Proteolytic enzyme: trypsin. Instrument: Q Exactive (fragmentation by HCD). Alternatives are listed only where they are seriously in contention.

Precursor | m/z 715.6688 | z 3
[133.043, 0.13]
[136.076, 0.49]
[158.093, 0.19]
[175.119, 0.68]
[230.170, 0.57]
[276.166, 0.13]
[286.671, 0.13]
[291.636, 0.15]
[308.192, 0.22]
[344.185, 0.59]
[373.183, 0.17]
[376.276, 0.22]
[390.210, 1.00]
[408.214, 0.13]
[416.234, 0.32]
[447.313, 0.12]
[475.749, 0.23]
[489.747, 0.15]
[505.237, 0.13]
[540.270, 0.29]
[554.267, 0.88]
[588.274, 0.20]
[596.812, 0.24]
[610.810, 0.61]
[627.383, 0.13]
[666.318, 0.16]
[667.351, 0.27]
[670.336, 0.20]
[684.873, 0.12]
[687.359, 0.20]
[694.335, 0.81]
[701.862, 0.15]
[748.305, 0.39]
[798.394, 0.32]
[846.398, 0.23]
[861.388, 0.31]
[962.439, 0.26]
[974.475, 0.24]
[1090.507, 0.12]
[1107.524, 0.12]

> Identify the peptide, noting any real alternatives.
  (+229.16)-ADRDQYELLC(+57.02)M(+15.99)DNTR - near certain

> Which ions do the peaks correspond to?
390.210,y3
554.267,b7++
694.335,precursor-CH4SO+++
175.119,y1
610.810,b8++
344.185,b4++
230.170,tag ion
136.076,immonium Y
748.305,y6-CH4SO
798.394,b5-NH3
416.234,b2
861.388,y7-CH4SO
667.351,b9++
974.475,y8-CH4SO
670.336,b4-NH3
588.274,y5-CH4SO
687.359,b4
158.093,y1-NH3
373.183,y3-NH3
489.747,b6++
133.043,immonium C(cam)
505.237,y4
286.671,b3++
408.214,b5++
276.166,y2
1090.507,b7-NH3
1107.524,b7

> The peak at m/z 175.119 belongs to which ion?
The signal at m/z 175.119 corresponds to y1, namely the last residue (R), charge 1+.

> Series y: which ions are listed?
y1, y2, y3 and y4.

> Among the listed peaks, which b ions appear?
b2, b3, b4, b5, b6, b7, b8 and b9.

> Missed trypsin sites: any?
Yes; the enzyme missed 1, after R3.